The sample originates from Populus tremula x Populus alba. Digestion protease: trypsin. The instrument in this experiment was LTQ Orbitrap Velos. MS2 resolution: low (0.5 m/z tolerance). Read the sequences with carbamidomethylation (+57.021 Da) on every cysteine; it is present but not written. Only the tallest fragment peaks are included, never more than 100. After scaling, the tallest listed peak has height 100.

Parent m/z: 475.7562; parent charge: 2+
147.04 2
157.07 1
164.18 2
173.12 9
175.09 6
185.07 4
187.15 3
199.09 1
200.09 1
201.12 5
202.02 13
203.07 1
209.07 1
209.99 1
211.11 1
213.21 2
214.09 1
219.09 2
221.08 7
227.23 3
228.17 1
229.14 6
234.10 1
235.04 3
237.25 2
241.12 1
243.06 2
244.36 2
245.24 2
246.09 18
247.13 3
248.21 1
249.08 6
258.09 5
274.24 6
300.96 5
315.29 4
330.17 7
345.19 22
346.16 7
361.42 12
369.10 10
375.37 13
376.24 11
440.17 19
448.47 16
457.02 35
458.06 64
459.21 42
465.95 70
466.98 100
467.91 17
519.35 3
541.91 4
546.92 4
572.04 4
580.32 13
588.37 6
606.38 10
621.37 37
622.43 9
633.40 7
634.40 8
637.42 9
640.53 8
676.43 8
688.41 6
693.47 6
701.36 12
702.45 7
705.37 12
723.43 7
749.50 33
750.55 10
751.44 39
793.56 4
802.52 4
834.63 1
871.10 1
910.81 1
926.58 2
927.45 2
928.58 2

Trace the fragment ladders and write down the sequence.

Converting the precursor at m/z 475.7562 (2+) to neutral mass gives 949.498 Da.

The y ladder begins at 19.018 (water plus a proton) and is read from the C-terminus:
y1 175.09: +156.07 = R
y2 246.09: +71.00 = A
y3 345.19: +99.10 = V
y4 458.06: +112.87 = L/I
y5 621.37: +163.31 = Y
y6 749.50: +128.13 = K/Q
Difference between MH+ and the last y ion: 201.01 = a gap that fits N + S (order open)

The b series goes from the N-terminus, and its starting value is a proton (1.007):
b2 202.02: +201.01 = a gap that fits N + S (order open)
b3 330.17: +128.15 = K/Q
b5 606.38: +276.21 = a gap that fits E + F, or E + M(+15.99), or L/I + Y (order open)
b6 705.37: +98.99 = V
Spacing between the final b ion and MH+ minus water: 227.12 = a gap that fits A + R, or K/Q + V, or L/I + N (order open)

Reading, N- to C-terminus: <gap 201.01>(K/Q)YLVAR (unresolved stretches are given as masses). L = Leu or Ile.

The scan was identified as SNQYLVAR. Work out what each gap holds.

SN accounts for the 201.01 gap (calc. 201.075).
Peptide mass: 949.498 Da (calculated).

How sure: 99%
Assigned peaks: 175.09 is y1; 185.07 is b2-NH3; 202.02 is b2; 229.14 is y2-NH3; 246.09 is y2; 330.17 is b3; 345.19 is y3; 375.37 is y6^2; 458.06 is y4; 466.98 is precursor-H2O^2; 588.37 is b5-H2O; 606.38 is b5; 621.37 is y5; 622.43 is y5+i; 688.41 is b6-NH3; 705.37 is b6; 749.50 is y6; 750.55 is y6+i